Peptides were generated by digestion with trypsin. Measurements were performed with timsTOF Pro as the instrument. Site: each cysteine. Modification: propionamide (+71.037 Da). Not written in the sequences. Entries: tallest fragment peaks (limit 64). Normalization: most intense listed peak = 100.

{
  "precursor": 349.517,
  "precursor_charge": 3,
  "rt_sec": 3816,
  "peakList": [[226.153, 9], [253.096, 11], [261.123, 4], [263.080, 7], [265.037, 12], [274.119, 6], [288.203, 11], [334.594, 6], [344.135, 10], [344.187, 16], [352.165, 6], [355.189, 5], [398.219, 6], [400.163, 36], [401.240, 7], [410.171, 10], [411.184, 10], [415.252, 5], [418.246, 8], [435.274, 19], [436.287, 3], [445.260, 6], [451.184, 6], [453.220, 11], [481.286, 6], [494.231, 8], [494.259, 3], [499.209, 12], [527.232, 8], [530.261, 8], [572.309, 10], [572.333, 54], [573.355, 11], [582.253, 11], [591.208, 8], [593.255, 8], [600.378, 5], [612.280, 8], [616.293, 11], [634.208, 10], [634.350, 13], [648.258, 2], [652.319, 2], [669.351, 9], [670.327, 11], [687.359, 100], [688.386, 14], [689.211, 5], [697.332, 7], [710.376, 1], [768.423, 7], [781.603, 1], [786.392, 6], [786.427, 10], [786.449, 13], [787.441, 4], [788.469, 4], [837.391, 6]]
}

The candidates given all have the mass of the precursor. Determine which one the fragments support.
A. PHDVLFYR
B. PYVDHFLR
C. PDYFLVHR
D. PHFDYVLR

The answer is B, PYVDHFLR. Count of matched b and y ions: 1 for A, 8 for B, 0 for C and 1 for D.

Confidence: near certain, 98%
Matched peaks: {"y2": 288.203, "y3": 435.274, "y4": 572.333, "y5": 687.359, "y5^2+": 344.187, "y6": 786.427, "b2": 261.123, "b5": 612.280, "y3-17": 418.246, "y5-18": 669.351, "y5-17": 670.327, "y6-18": 768.423, "int DH": 253.096, "int VDH": 352.165, "int HFL": 398.219, "int DHF": 400.163}